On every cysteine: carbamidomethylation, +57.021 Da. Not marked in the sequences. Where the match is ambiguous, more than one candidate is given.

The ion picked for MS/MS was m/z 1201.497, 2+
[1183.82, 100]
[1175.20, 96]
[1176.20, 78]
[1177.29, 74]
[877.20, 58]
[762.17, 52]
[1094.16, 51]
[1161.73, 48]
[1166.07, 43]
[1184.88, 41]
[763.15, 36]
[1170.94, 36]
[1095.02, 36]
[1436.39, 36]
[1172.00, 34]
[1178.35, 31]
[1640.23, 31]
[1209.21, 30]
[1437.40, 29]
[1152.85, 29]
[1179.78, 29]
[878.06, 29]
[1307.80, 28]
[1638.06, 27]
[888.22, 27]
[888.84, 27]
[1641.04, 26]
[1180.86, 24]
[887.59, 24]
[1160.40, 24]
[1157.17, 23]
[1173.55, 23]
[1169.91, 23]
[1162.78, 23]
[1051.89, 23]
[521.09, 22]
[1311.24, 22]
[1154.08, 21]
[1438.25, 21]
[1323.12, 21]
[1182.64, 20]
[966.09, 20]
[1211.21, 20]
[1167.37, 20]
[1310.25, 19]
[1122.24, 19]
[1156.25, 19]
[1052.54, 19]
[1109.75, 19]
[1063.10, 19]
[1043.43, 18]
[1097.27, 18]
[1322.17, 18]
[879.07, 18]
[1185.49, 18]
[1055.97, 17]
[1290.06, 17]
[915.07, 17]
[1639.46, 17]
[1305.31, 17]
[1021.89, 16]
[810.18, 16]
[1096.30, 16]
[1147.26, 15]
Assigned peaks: y4 (521.09), y7 (762.17), y8 (877.20), y10 (1094.16), y11 (1209.21), y13 (1436.39), y19 2+ (1051.89), b9 (966.09), b15 (1640.23), y12-NH3 (1305.31), b10-NH3 (1063.10), b11-H2O (1175.20), y8 isotope (878.06), y10 isotope (1095.02), b11-H2O isotope (1176.20), y13 isotope (1437.40), b15 isotope (1641.04)
Proposed peptide: EGICGSCAMNIDGCN(deam)GLACLTK, probability 0.60 or none of these, probability 0.40
Observed mass: 2400.979 Da

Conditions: Protease used: trypsin. Which fragmentation method? CID. Expect fragment mass errors of up to 0.5 m/z.